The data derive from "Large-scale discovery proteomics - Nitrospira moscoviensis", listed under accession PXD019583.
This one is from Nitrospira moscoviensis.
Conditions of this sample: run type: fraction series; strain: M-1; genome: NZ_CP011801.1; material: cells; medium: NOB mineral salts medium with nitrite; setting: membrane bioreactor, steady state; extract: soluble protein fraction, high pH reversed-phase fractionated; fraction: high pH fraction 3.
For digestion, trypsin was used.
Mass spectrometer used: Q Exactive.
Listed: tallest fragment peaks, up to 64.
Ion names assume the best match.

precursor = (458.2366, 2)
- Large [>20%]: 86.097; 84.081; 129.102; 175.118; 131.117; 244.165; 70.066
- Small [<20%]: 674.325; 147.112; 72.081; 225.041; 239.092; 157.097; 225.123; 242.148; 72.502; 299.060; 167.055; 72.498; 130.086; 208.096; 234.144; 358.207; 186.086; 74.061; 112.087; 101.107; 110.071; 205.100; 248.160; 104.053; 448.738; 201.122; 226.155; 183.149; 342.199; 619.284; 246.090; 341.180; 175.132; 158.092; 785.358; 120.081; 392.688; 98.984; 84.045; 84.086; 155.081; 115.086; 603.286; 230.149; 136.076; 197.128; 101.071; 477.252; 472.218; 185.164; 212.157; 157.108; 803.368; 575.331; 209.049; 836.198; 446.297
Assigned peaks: y1+ (147.112); y2+ (244.165); y3+ (358.207); y5+ (603.286); y6+ (674.325); b2+ (242.148); y1-H2O+ (129.102); y1-NH3+ (130.086); y2-H2O+ (226.155); y3-NH3+ (341.180); y4-NH3+ (472.218); y7-NH3+ (785.358); b2-NH3+ (225.123); imm P (70.066); imm Q-NH3 (84.045); imm K-NH3 (84.081); imm L/I (86.097); imm Q (101.071); imm K (101.107); imm M (104.053)
Top candidate: LQANMNPK (99%)
Mods: none; Elemental formula: C38H66N12O12S; Monoisotopic mass: 914.4644 Da; Precursor mass error: -6.3 ppm; Explained intensity: 57%; Bonds covered: 5 of 7; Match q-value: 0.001; Observed mass: 914.459 Da; Order taken from the database: L1-Q2, N4-M5